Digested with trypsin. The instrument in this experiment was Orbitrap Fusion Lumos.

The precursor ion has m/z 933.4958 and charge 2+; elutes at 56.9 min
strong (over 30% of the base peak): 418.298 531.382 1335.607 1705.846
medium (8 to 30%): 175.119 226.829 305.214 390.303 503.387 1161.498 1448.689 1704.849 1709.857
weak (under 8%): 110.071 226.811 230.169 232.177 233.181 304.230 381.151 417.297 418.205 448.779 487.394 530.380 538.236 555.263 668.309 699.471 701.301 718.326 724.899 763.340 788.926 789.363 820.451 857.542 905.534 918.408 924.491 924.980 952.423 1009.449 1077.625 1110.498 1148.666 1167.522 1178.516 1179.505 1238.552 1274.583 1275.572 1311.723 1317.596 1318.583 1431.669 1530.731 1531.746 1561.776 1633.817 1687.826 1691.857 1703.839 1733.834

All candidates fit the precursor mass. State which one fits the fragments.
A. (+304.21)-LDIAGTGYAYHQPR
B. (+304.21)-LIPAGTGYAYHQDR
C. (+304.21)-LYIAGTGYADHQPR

Answer B: (+304.21)-LIPAGTGYAYHQDR. Matched b and y ions stand at 4 for A, 23 for B and 4 for C.

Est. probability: 99%
Matched peaks: 110.071 H immonium, 175.119 y1, 305.214 intact tag, 381.151 int HQD, 390.303 a1, 418.205 y3, 418.298 b1, 503.387 a2, 531.382 b2, 538.236 y4-NH3, 555.263 y4, 668.309 y12++, 699.471 b4, 701.301 y5-NH3, 718.326 y5, 724.899 b11++, 788.926 b12++, 789.363 y6, 857.542 b6, 924.491 prec-H2O++, 924.980 prec-NH3++, 952.423 y7, 1009.449 y8, 1077.625 b8, 1110.498 y9, 1148.666 b9, 1167.522 y10, 1238.552 y11, 1311.723 b10, 1317.596 y12-H2O, 1318.583 y12-NH3, 1335.607 y12, 1431.669 y13-NH3, 1448.689 y13, 1691.857 b13